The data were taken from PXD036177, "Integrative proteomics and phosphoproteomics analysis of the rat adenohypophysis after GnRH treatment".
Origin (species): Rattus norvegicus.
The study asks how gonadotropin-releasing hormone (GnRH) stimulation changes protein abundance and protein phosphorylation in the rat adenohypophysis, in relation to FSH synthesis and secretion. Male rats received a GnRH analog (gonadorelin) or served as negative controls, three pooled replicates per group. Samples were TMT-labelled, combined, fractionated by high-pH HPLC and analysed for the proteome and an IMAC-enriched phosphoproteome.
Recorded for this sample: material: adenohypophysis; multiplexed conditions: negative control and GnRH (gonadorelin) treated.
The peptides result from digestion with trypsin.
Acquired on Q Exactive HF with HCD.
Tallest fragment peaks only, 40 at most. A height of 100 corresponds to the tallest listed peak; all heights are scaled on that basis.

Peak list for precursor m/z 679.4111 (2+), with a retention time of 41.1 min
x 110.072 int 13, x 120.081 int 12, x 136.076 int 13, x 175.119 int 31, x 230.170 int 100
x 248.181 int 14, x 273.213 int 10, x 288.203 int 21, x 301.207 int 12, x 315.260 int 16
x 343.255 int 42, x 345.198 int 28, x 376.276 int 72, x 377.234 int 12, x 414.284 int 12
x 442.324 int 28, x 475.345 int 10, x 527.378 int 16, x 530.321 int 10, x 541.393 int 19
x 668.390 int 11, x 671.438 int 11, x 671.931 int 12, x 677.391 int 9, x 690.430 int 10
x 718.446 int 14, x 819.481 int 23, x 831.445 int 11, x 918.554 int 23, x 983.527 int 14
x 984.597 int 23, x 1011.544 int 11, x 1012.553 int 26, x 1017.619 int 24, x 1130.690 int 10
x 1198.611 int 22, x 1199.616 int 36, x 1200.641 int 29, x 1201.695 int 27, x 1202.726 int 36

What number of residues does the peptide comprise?
Length: 7 residues.

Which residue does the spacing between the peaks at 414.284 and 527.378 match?
The separation is 113.094, consistent with leucine or isoleucine (L/I) at residue mass 113.084.

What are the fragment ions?
y1 (376.276), y3 (668.390), y4 (831.445), b1 (301.207), b2 (414.284), b3 (527.378), b4 (690.430), a1 (273.213), imm(Y) (136.076), cleaved tag (230.170)

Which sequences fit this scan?
[+229.1629]-ALLYYEK[+229.1629]
Confidence: 98%

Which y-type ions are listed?
y1, y3 and y4.